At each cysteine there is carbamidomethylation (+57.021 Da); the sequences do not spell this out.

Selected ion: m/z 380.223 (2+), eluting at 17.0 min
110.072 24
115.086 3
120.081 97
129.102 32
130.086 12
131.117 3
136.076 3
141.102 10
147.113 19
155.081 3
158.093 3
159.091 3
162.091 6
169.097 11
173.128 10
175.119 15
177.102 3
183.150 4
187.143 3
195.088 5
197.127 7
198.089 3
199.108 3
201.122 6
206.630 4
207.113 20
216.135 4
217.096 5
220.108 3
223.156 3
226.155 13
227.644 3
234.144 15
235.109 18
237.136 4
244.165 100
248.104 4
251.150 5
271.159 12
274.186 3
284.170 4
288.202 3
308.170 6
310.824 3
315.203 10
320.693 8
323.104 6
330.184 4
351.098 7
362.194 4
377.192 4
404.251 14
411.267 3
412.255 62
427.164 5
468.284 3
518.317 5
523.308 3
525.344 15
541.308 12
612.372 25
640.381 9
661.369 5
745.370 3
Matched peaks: {"147.113": "y1 +K", "244.165": "y2 +P", "412.255": "y4 +AP", "206.630": "y4²⁺", "525.344": "y5 +L", "612.372": "y6 +S", "235.109": "b2 +FS", "129.102": "y1-H2O", "130.086": "y1-NH3", "226.155": "y2-H2O", "217.096": "b2-H2O", "330.184": "b3-H2O", "207.113": "a2", "141.102": "int. AP-CO", "169.097": "int. AP", "173.128": "int. SL-CO", "201.122": "int. SL", "120.081": "imm(F)"}
Sequence: FSLAPPK (prob. 80%) or FSLPAPK (prob. 20%)
Measured neutral mass: 758.431 Da

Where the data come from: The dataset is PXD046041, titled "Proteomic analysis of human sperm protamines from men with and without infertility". Sample organism: Homo sapiens. Conditions of this sample: material: sperm; extract: acid-extracted protamines, gel bands of protamine 1 and 2. Cleaved with trypsin. The instrument in this experiment was Orbitrap Fusion Lumos.